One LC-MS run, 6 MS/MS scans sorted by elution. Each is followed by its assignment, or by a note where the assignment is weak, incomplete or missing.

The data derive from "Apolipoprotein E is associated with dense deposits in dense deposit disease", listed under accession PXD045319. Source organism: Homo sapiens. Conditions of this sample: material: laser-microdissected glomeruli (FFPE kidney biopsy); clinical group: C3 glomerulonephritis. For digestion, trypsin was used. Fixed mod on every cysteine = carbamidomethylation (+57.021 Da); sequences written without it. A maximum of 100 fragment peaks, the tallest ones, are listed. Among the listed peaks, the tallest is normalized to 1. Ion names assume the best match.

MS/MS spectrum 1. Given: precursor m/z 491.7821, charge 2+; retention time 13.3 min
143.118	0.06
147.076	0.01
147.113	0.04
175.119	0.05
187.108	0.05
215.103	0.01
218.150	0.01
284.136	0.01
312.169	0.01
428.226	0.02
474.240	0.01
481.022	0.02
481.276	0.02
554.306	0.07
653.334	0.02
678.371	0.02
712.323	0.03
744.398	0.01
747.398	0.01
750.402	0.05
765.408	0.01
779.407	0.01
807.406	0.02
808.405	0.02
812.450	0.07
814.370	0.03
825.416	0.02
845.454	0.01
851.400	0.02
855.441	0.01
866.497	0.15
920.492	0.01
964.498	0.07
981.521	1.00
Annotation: 147.113 -> y1 +K | 218.150 -> y2 +A | 812.450 -> y7 | 765.408 -> b7 | 747.398 -> b7-H2O | 143.118 -> a2
First choice: AVTK[+14.0157]YTSAK 0.35

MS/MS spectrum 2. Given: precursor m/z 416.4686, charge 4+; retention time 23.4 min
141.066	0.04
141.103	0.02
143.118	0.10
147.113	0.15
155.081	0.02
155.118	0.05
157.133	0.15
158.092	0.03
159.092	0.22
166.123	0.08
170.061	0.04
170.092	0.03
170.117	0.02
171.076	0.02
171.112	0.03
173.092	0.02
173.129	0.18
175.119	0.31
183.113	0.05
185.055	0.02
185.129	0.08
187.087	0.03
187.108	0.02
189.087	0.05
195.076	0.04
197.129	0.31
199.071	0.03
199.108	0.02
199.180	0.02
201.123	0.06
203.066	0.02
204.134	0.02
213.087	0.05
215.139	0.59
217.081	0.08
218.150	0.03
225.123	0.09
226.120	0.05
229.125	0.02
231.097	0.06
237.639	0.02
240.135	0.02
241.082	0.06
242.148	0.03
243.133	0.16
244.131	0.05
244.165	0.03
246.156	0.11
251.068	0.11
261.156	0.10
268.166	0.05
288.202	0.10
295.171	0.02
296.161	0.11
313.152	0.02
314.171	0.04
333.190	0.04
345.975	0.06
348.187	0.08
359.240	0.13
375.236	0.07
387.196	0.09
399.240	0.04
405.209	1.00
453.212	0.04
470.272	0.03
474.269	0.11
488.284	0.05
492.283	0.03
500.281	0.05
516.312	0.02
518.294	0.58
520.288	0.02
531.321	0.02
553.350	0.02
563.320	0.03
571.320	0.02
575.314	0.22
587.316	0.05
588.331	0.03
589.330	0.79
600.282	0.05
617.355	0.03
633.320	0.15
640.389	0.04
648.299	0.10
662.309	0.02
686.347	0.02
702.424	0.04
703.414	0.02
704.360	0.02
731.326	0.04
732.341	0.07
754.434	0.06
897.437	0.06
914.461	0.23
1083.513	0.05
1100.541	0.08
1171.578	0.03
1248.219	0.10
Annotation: 147.113 -> y1 +K | 640.389 -> y5 | 754.434 -> y6 +N | 914.461 -> y7 +C | 1100.541 -> y8 +W | 1171.578 -> y9 +A | 244.165 -> b2 +K[+14.0157]T | 492.283 -> b4 +FT | 563.320 -> b5 +A | 897.437 -> y7-NH3 | 1083.513 -> y8-NH3 | 474.269 -> b4-H2O | 237.639 -> b4-H2O 2+ | 159.092 -> Imm-W
First choice: K[+14.0157]TFTAWCNSHLRK 0.40

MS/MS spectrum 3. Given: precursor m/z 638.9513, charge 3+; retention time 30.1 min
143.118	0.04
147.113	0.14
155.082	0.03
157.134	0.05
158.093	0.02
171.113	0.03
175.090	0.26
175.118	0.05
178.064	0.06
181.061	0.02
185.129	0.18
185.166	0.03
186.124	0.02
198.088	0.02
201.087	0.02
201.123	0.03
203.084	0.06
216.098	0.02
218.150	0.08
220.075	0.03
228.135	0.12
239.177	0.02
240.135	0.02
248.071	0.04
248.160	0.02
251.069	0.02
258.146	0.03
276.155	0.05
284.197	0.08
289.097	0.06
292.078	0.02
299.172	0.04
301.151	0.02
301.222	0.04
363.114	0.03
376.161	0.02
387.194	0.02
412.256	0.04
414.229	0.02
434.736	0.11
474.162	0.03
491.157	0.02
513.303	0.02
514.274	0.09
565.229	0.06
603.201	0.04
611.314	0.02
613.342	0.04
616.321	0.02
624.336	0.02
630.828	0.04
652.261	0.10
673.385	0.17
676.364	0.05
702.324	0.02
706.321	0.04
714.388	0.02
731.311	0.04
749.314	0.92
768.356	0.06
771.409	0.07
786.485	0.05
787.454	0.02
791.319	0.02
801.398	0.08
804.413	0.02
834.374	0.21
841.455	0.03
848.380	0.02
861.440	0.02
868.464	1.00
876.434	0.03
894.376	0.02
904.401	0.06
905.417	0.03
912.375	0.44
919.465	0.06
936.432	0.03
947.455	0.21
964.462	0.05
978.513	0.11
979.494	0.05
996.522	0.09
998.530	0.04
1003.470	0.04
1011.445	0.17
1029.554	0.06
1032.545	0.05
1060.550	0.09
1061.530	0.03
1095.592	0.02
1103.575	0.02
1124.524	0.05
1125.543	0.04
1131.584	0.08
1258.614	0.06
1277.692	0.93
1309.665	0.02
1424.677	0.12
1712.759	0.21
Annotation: 147.113 -> y1 +K | 276.155 -> y2 +E | 565.229 -> y4 +CE | 652.261 -> y5 +S | 749.314 -> y6 +P | 912.375 -> y7 +Y | 1011.445 -> y8 +V | 1124.524 -> y9 +L | 1424.677 -> y12 +N[+0.9840]GK | 1712.759 -> y14 +CQ | 203.084 -> b2 +AM | 363.114 -> b3 +C | 791.319 -> b7 | 904.401 -> b8 +L | 1003.470 -> b9 +V | 258.146 -> y2-H2O | 768.356 -> y13-NH3 2+ | 175.090 -> a2 | 301.151 -> internal N[+0.9840]GK | 474.162 -> internal PSCE
First choice: AMCQN[+0.9840]GKLVYPSCEEK 0.95
Molecular formula: C79H127N21O28S3
Share of listed intensity explained: 34%
Backbone bonds with an ion: 11 of 15
Source protein: Complement factor H-related protein 2 (CFHR2, P36980)

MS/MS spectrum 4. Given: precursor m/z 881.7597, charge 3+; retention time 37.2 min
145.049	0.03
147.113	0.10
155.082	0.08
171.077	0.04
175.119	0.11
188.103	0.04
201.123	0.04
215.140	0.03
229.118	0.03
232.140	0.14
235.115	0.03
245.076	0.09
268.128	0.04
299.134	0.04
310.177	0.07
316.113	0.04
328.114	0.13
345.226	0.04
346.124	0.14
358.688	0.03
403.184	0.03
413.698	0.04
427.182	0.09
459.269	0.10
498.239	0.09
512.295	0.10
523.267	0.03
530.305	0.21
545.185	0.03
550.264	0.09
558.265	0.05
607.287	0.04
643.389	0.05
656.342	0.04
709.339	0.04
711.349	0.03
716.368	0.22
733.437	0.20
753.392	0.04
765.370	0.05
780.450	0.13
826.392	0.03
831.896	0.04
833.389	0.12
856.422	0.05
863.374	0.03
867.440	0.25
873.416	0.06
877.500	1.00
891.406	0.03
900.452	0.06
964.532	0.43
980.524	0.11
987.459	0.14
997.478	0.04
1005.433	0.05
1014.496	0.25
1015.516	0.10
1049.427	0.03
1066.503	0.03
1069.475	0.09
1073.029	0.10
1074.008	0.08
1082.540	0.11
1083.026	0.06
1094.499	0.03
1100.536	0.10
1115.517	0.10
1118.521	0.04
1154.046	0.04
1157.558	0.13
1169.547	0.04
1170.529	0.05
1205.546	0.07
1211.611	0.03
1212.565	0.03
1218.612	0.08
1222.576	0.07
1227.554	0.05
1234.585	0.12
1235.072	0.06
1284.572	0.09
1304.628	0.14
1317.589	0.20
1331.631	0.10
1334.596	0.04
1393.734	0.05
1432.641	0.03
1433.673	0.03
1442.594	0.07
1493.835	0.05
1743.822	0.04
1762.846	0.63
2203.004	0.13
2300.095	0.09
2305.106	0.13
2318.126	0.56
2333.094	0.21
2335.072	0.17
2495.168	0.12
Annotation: 147.113 -> y1 +K | 310.177 -> y2 +Y | 498.239 -> y4 +GM | 826.392 -> y7 +RGD | 413.698 -> y7 2+ | 1069.475 -> y9 +QD | 1331.631 -> y11 +YV | 1432.641 -> y12 +T | 512.295 -> b5 | 753.392 -> b8 +PSG | 867.440 -> b9 +N | 980.524 -> b10 +L | 656.342 -> b13 2+ +TET | 1015.516 -> b19 2+ | 1073.029 -> b20 2+ +D | 2333.094 -> b22 +GM | 2305.106 -> a22
First choice: ARVANPSGNLTETYVQDRGDGMYK selected as M+1 0.90
Molecular formula: C111H176N34O39S
Share of listed intensity explained: 16%
Backbone bonds with an ion: 12 of 23
Source protein: Filamin-A (FLNA, P21333)

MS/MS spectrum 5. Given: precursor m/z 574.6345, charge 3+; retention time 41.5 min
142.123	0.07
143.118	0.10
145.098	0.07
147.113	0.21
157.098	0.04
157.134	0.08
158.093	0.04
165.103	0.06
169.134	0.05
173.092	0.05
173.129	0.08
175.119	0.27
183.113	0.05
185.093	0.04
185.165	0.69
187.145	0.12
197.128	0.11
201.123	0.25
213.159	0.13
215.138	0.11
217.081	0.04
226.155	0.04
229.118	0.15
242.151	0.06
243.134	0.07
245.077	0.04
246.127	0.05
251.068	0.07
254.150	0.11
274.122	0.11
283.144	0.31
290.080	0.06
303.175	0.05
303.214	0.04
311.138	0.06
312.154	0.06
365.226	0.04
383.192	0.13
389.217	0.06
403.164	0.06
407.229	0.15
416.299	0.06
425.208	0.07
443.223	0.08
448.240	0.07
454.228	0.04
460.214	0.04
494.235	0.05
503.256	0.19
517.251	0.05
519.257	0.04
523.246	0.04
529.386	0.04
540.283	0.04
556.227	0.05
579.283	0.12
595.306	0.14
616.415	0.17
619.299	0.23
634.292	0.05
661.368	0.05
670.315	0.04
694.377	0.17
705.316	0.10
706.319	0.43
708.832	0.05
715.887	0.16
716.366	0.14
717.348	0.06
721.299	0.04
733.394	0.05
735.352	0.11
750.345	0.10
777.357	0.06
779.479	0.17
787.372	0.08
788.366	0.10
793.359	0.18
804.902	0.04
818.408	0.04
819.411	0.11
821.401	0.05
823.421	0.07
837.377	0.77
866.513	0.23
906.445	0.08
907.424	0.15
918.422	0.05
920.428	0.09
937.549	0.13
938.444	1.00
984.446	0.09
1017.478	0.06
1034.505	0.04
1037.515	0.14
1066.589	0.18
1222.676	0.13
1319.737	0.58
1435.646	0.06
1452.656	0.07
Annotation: 147.113 -> y1 +K | 303.214 -> y2 +R | 416.299 -> y3 +I | 529.386 -> y4 +L | 616.415 -> y5 +S | 779.479 -> y6 +Y | 866.513 -> y7 +S | 937.549 -> y8 +A | 1066.589 -> y9 +E | 1222.676 -> y10 +K[+27.9949] | 1319.737 -> y11 +P | 804.902 -> y13 2+ +CE | 274.122 -> b2 +LC | 403.164 -> b3 +E | 715.887 -> y12-H2O 2+ | 246.127 -> a2 | 383.192 -> internal EPK[+27.9949] | 454.228 -> internal PK[+27.9949]EA
First choice: LCEPK[+27.9949]EASYSLIRK 0.90
Molecular formula: C75H124N20O24S
Share of listed intensity explained: 21%
Backbone bonds with an ion: 13 of 13
Source protein: Heterochromatin protein 1-binding protein 3 (HP1BP3, Q5SSJ5)

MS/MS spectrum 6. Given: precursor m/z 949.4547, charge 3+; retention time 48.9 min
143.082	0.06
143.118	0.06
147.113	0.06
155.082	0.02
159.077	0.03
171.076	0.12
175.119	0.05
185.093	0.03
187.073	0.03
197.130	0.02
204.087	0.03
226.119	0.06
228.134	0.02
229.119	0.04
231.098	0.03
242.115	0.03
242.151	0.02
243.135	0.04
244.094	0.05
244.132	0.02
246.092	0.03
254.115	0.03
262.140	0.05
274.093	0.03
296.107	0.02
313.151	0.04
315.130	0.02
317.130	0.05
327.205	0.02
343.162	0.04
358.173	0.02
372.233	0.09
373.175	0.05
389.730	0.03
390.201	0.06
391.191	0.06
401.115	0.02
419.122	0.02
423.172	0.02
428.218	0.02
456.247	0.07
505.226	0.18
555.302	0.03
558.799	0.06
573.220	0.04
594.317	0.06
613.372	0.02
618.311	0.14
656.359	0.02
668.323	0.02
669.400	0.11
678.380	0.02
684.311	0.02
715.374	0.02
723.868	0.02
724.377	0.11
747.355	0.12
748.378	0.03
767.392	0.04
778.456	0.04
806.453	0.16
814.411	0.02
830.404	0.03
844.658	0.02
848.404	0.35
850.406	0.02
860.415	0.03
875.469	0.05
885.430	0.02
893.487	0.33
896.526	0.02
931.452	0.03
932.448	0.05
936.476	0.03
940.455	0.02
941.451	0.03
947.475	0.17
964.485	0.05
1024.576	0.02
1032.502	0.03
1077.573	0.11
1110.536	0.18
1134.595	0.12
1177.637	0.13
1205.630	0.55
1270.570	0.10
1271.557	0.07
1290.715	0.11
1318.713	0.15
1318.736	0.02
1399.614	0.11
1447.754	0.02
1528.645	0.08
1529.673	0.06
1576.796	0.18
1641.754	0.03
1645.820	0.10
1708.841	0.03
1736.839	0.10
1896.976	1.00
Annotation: 147.113 -> y1 +K | 262.140 -> y2 +D | 390.201 -> y3 +Q | 505.226 -> y4 +D | 618.311 -> y5 +I | 747.355 -> y6 +E | 848.404 -> y7 +T | 947.475 -> y8 +V | 1110.536 -> y9 +Y | 1270.570 -> y10 +C | 1399.614 -> y11 +E | 1528.645 -> y12 +E | 1641.754 -> y13 +L | 242.151 -> b3 +GAI | 428.218 -> b5 +DA | 669.400 -> b7 +K[+14.0157]V | 806.453 -> b8 +H | 893.487 -> b9 +S | 1077.573 -> b11 +PS | 1134.595 -> b12 +G | 1205.630 -> b13 +A | 1318.713 -> b14 +L | 1447.754 -> b15 +E | 724.377 -> b15 2+ | 1576.796 -> b16 +E | 1736.839 -> b17 +C | 244.132 -> y2-H2O | 373.175 -> y3-NH3 | 830.404 -> y7-H2O | 875.469 -> b9-H2O | 558.799 -> b12-H2O 2+ | 594.317 -> b13-H2O 2+ | 715.374 -> b15-H2O 2+ | 860.415 -> b17-NH3 2+ | 941.451 -> b18-H2O 2+ | 778.456 -> a8 | 1177.637 -> a13 | 1290.715 -> a14 | 1708.841 -> a17 | 159.077 -> internal DA-CO | 185.093 -> internal SP | 187.073 -> internal DA | 229.119 -> internal ID | 231.098 -> internal TE | 242.115 -> internal PSG | 243.135 -> internal LE | 244.094 -> internal DQ | 313.151 -> internal PSGA | 401.115 -> internal EEC-H2O | 419.122 -> internal EEC | 423.172 -> internal CYV
First choice: GAIDAK[+14.0157]VHSPSGALEECYVTEIDQDK 0.85
Molecular formula: C121H192N32O45S
Share of listed intensity explained: 62%
Backbone bonds with an ion: 20 of 25
Source protein: Filamin-A (FLNA, P21333)